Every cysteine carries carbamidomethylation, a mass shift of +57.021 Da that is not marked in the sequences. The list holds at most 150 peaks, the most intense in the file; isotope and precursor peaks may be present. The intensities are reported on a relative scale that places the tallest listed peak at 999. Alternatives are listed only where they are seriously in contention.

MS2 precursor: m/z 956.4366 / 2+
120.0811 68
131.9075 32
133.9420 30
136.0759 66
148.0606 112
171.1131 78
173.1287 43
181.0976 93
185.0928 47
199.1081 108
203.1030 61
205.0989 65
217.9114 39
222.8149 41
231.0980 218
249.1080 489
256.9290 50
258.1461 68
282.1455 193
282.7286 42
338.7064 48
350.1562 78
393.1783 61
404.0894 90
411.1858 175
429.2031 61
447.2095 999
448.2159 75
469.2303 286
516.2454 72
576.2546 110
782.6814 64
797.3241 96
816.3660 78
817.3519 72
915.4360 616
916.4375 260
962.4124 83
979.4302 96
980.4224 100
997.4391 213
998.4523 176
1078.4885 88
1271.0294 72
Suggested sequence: SIGFEWNYPLEEPTTE
Estimated probability: 99%
Formula: C88H122N18O30
Calculated monoisotopic mass: 1910.8574 Da
Error: +0.6 ppm
Share of listed intensity explained: 78%
Neutral mass: 1910.859 Da
Order taken from the database: S1-G3, F4-N7, P9-E11
Labelled peaks: 148.0606 (y1) | 249.1080 (y2) | 350.1562 (y3) | 447.2095 (y4) | 576.2546 (y5) | 915.4360 (y8) | 1078.4885 (y9) | 258.1461 (b3) | 997.4391 (b8) | 231.0980 (y2-H2O) | 429.2031 (y4-H2O) | 516.2454 (b5-H2O) | 816.3660 (b7-H2O) | 817.3519 (b7-NH3) | 979.4302 (b8-H2O) | 980.4224 (b8-NH3) | 173.1287 (a2) | 171.1131 (internal-IG) | 181.0976 (internal-PT-H2O) | 185.0928 (internal-TT-H2O) | 199.1081 (internal-PT) | 203.1030 (internal-TT) | 205.0989 (internal-GF) | 469.2303 (internal-PLEE) | 120.0811 (imm. F) | 136.0759 (imm. Y) | 448.2159 (y4 iso1) | 916.4375 (y8 iso1)

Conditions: The sample is from Homo sapiens. Peptide fragmentation: HCD.